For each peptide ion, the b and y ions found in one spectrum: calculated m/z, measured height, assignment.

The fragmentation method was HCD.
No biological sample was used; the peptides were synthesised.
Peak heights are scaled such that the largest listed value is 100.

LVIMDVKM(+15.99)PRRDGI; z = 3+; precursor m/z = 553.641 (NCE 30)
MZ 132.102 INT 2 "y1"
MZ 213.160 INT 30 "b2"
MZ 326.244 INT 4 "b3"
MZ 430.724 INT 1 "y7++"
MZ 494.771 INT 2 "y8++"
MZ 544.306 INT 12 "y9++"
MZ 601.819 INT 26 "y10++"
MZ 667.339 INT 49 "y11++"
MZ 723.881 INT 100 "y12++"
MZ 773.416 INT 11 "y13++"

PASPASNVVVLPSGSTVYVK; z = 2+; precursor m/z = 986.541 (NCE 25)
MZ 147.113 INT 3 "y1"
MZ 169.097 INT 3 "b2"
MZ 246.181 INT 3 "y2"
MZ 256.129 INT 11 "b3"
MZ 409.245 INT 10 "y3"
MZ 424.219 INT 8 "b5"
MZ 508.313 INT 1 "y4"
MZ 511.251 INT 7 "b6"
MZ 609.361 INT 1 "y5"
MZ 625.294 INT 8 "b7"
MZ 724.362 INT 33 "b8"
MZ 753.414 INT 3 "y7"
MZ 823.431 INT 23 "b9"
MZ 840.446 INT 3 "y8"
MZ 858.980 INT 40 "y17++"
MZ 902.496 INT 17 "y18++"
MZ 922.499 INT 33 "b10"
MZ 937.499 INT 100 "y9"
MZ 1035.583 INT 38 "b11"
MZ 1050.583 INT 58 "y10"
MZ 1149.651 INT 49 "y11"
MZ 1248.720 INT 56 "y12"
MZ 1347.788 INT 9 "y13"
MZ 1461.831 INT 10 "y14"
MZ 1548.863 INT 8 "y15"
MZ 1563.838 INT 3 "b17"
MZ 1619.900 INT 2 "y16"
MZ 1716.953 INT 7 "y17"
MZ 1803.985 INT 1 "y18"

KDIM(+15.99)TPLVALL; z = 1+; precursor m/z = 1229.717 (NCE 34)
MZ 244.129 INT 22 "b2"
MZ 245.186 INT 6 "y2"
MZ 357.213 INT 25 "b3"
MZ 504.249 INT 24 "b4"
MZ 605.296 INT 100 "b5"
MZ 625.428 INT 70 "y6"
MZ 702.349 INT 10 "b6"
MZ 726.476 INT 11 "y7"
MZ 815.433 INT 60 "b7"
MZ 914.502 INT 97 "b8"
MZ 985.539 INT 76 "b9"
MZ 1098.623 INT 54 "b10"

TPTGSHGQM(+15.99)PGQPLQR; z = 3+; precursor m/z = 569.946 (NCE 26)
MZ 175.119 INT 8 "y1"
MZ 199.108 INT 19 "b2"
MZ 257.161 INT 18 "y4++"
MZ 303.178 INT 4 "y2"
MZ 383.678 INT 22 "b8++"
MZ 398.227 INT 41 "y7++"
MZ 457.195 INT 54 "b9++"
MZ 471.745 INT 7 "y8++"
MZ 505.722 INT 4 "b10++"
MZ 513.314 INT 100 "y4"
MZ 534.232 INT 20 "b11++"
MZ 564.285 INT 67 "y10++"
MZ 581.268 INT 5 "b6"
MZ 598.262 INT 38 "b12++"
MZ 632.814 INT 5 "y11++"
MZ 638.289 INT 6 "b7"
MZ 641.373 INT 13 "y5"
MZ 698.394 INT 11 "y6"
MZ 704.841 INT 22 "y13++"
MZ 755.365 INT 56 "y14++"
MZ 766.348 INT 9 "b8"
MZ 767.359 INT 6 "b15++"
MZ 795.447 INT 60 "y7"
MZ 803.891 INT 9 "y15++"
MZ 913.383 INT 18 "b9"
MZ 1195.516 INT 4 "b12"